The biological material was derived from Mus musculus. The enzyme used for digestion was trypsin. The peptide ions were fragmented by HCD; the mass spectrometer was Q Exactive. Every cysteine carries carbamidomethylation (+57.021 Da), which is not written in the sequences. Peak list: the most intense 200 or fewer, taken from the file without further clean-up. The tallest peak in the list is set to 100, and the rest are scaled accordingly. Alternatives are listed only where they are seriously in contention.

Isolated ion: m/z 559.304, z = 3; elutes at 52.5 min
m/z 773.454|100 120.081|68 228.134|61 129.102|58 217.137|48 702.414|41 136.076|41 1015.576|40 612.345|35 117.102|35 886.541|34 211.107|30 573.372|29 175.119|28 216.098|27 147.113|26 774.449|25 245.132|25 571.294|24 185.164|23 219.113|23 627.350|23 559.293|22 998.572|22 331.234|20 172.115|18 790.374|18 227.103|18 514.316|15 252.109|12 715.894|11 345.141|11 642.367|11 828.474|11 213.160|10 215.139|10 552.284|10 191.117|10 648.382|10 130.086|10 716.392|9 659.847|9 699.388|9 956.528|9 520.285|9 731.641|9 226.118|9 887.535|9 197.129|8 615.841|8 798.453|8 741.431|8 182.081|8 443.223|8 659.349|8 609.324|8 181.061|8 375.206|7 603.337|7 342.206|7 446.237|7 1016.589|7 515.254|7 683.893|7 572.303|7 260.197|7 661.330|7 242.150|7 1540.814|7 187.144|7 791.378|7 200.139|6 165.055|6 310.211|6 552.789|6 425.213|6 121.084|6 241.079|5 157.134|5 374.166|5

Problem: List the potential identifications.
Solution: VQFASQEIAEK(gg)ALK
Reliability: 99%

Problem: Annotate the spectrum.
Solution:
* 120.081 = imm F
* 121.084 = imm F isotope
* 129.102 = y1-H2O
* 130.086 = y1-NH3
* 147.113 = y1
* 191.117 = internal FA-CO
* 200.139 = a2
* 211.107 = b2-NH3
* 216.098 = internal SQ
* 219.113 = internal FA
* 228.134 = b2
* 260.197 = y2
* 331.234 = y3
* 345.141 = internal SQE
* 375.206 = b3
* 425.213 = internal AEK(gg)-H2O
* 443.223 = internal AEK(gg)
* 446.237 = b4
* 573.372 = y4
* 615.841 = y10++
* 661.330 = b6
* 702.414 = y5
* 773.454 = y6
* 790.374 = b7
* 791.378 = b7 isotope
* 886.541 = y7
* 1015.576 = y8